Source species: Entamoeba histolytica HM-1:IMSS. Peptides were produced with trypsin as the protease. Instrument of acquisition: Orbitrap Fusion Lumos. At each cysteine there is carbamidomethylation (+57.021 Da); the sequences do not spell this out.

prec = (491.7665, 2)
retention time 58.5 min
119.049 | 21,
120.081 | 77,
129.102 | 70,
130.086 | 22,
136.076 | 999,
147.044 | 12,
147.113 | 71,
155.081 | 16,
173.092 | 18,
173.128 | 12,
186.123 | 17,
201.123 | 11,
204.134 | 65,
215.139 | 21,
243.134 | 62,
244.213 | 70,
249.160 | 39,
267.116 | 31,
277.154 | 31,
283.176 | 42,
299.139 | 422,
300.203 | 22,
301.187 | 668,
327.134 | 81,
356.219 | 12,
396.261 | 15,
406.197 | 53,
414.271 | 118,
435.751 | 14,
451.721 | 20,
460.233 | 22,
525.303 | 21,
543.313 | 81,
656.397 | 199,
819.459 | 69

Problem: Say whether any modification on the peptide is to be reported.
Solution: None to report.

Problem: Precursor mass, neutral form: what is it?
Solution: Neutral mass = 2 × (m/z − 1.00728) = 981.518 Da.

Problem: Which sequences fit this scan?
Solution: YYIELPGK (confident, 99%)

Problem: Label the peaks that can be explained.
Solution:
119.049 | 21 ?,
120.081 | 77 ?,
129.102 | 70 y1-H2O,
130.086 | 22 y1-NH3,
136.076 | 999 Imm-Y,
147.044 | 12 ?,
147.113 | 71 y1,
155.081 | 16 int(PG),
173.092 | 18 ?,
173.128 | 12 ?,
186.123 | 17 y2-H2O,
201.123 | 11 ?,
204.134 | 65 y2,
215.139 | 21 int(IE-CO),
243.134 | 62 int(IE),
244.213 | 70 ?,
249.160 | 39 int(YI-CO),
267.116 | 31 ?,
277.154 | 31 int(YI),
283.176 | 42 y3-H2O,
299.139 | 422 a2,
300.203 | 22 ?,
301.187 | 668 y3,
327.134 | 81 b2,
356.219 | 12 int(IEL),
396.261 | 15 y4-H2O,
406.197 | 53 int(YIE),
414.271 | 118 y4,
435.751 | 14 ?,
451.721 | 20 ?,
460.233 | 22 ?,
525.303 | 21 y5-H2O,
543.313 | 81 y5,
656.397 | 199 y6,
819.459 | 69 y7

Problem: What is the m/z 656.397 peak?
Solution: Ion y6 is the peak at m/z 656.397: the last 6 residues (IELPGK), charge 1+.

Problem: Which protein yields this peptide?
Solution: Phosphoglucomutase/phosphomannomutase family protein (EHI_185280, C4M3Z6), residues 550 to 557.

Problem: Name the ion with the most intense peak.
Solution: The signal at m/z 136.076 is annotated Imm-Y: the immonium ion of tyrosine.